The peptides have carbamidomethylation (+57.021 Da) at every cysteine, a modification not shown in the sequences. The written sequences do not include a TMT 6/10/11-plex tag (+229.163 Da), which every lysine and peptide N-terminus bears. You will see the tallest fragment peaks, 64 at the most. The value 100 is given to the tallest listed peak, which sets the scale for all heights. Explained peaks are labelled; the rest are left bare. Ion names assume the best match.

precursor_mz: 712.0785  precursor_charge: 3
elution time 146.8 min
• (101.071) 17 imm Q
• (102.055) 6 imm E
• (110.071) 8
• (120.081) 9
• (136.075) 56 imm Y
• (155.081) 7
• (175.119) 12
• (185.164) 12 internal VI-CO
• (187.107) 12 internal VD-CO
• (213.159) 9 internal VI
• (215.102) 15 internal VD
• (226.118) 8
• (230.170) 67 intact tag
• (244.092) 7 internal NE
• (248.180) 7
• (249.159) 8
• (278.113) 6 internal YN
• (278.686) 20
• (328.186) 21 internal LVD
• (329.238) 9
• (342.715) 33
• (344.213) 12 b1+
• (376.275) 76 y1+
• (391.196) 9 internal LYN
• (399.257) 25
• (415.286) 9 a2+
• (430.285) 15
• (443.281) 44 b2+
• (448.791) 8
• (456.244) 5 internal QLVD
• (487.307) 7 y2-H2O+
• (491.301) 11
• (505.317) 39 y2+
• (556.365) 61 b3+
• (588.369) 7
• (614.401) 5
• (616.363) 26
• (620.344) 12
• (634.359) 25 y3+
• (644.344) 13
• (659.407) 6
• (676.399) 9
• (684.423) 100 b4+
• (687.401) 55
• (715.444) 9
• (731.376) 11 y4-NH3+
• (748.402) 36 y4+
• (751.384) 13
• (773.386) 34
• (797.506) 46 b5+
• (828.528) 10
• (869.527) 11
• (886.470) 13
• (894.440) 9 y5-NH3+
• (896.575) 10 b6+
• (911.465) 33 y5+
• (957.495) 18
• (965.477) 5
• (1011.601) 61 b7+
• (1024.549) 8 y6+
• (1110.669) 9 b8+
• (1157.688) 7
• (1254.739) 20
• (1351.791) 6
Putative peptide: NVIQLVDVLYNEEK (prob. 99%)
Mods: only the fixed ones
Chemical formula: C91[13C]8H162N20[15N]2O29
Matched intensity: 64%
Backbone bonds with an ion: 13 of 13
Neutral mass: 2133.214 Da
Residues the ladder does not order: none

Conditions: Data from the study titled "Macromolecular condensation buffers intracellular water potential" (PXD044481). Taxonomy: Mus musculus. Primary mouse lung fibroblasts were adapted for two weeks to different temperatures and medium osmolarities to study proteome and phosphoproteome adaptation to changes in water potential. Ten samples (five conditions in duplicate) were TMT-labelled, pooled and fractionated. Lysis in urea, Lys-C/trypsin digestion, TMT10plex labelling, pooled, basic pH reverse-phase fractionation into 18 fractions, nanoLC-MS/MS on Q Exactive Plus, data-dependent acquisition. The peptides come from proteins digested with trypsin. Precursor fragmentation: HCD.